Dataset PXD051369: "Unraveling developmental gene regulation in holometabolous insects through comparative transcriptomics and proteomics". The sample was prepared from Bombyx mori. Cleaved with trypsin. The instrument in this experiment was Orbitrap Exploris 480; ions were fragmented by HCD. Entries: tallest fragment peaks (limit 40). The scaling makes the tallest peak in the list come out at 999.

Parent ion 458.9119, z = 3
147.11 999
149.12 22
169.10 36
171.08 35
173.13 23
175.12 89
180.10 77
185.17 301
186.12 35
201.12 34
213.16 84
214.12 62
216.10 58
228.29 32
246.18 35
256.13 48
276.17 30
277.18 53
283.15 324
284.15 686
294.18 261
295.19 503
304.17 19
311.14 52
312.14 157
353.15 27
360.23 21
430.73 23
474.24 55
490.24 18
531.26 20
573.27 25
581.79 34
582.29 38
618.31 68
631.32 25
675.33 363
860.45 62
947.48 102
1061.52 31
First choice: IVTNSK(cam)GGAWER
Chance of being right: 0.75
Next best: anything else [0.25]
Measured neutral mass: 1373.714 Da
Identified fragments: 675.33 y6+; 185.17 a2+; 947.48 y8+; 175.12 y1+; 213.16 b2+; 618.31 y5+; 860.45 y7+; 474.24 y8++; 582.29 y10++ iso1; 581.79 y10++; 1061.52 y9+; 573.27 y10-NH3++; 631.32 y11++; 430.73 y7++; 531.26 y9++; 304.17 y2+; 490.24 y3+